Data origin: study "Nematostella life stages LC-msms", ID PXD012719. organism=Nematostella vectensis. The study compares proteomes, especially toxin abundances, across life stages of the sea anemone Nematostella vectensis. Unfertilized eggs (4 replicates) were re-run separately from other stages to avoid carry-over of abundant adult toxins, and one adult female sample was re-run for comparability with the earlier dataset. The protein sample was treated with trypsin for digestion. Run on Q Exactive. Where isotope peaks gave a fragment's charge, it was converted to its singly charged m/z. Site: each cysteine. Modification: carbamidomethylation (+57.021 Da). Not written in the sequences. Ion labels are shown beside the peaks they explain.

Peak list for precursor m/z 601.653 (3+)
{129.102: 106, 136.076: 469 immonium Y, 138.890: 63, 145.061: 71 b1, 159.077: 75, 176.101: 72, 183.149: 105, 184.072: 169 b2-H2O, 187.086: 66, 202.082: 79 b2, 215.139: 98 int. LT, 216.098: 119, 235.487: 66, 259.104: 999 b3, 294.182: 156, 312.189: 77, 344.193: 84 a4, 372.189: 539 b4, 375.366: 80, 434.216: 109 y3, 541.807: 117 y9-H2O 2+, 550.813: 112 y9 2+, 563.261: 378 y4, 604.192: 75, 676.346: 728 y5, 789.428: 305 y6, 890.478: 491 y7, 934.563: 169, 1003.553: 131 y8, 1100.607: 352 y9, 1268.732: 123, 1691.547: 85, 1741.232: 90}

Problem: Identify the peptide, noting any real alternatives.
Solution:
  (carb)-TGGLYPAPLTIIECVR 90%

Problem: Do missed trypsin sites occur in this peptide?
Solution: Missed sites: 0.